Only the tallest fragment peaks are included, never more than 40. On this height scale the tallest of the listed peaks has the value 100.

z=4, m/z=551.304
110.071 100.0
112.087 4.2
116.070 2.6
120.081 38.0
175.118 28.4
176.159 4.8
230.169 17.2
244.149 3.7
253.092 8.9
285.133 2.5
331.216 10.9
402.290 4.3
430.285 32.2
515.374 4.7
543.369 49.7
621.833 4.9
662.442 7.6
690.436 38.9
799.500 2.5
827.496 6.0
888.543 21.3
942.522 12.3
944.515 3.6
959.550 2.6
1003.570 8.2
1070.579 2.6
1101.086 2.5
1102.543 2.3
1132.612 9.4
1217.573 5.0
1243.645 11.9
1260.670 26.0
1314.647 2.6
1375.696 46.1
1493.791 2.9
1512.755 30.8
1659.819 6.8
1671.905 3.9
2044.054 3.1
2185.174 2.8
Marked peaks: 175.118 y1, 888.543 y5, 1003.570 y6, 1132.612 y7, 1260.670 y8, 1375.696 y9, 1512.755 y10, 1659.819 y11, 331.216 b1, 430.285 b2, 543.369 b3, 690.436 b4, 827.496 b5, 942.522 b6, 1070.579 b7, 1314.647 b9, 1671.905 b10, 1243.645 y8-NH3, 621.833 y8-H2O(2+), 402.290 a2, 515.374 a3, 662.442 a4, 799.500 a5, 253.092 internal HD, 285.133 internal FH, 110.071 imm H, 112.087 imm R-NH3, 120.081 imm F, 230.169 tag ion
Sequence: (+229.16)-TVLFHDQEDK(+229.16)QVQ(+0.98)R (prob. 60%); else (+229.16)-TVLFHDQEDK(+229.16)Q(+0.98)VQR (prob. 35%)
The peaks do not settle the modification site.
Species: Nematostella vectensis | Measured neutral mass: 2201.187 Da

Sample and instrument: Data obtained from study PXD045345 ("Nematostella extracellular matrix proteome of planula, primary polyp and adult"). The sample analysed here came from Nematostella vectensis. The sample: material: decellularized mesoglea (extracellular matrix). The proteins underwent trypsin digestion. What were the spectra measured on? Q Exactive.